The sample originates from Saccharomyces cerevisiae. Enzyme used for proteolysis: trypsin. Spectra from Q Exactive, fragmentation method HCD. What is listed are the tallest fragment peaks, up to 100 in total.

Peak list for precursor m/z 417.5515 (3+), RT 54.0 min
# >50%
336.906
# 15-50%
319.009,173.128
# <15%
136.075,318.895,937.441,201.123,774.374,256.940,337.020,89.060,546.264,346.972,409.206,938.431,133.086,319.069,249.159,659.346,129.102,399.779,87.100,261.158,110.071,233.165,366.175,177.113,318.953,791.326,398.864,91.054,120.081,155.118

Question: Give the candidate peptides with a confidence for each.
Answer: LSLYDIHFDK
Confidence: 99%
Competing matches: none close

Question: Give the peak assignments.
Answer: 110.071 H immonium | 120.081 F immonium | 129.102 y1-H2O | 136.075 Y immonium | 173.128 a2 | 201.123 b2 | 366.175 int. DIH | 409.206 y3 | 546.264 y4 | 659.346 y5 | 774.374 y6 | 937.441 y7

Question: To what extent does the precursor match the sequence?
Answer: With a calculated m/z of 417.5520, the error comes to -1.3 ppm.

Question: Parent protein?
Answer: THO complex subunit 2 (THO2, P53552), residues 951 to 960.

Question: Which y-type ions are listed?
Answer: y3, y4, y5, y6 and y7.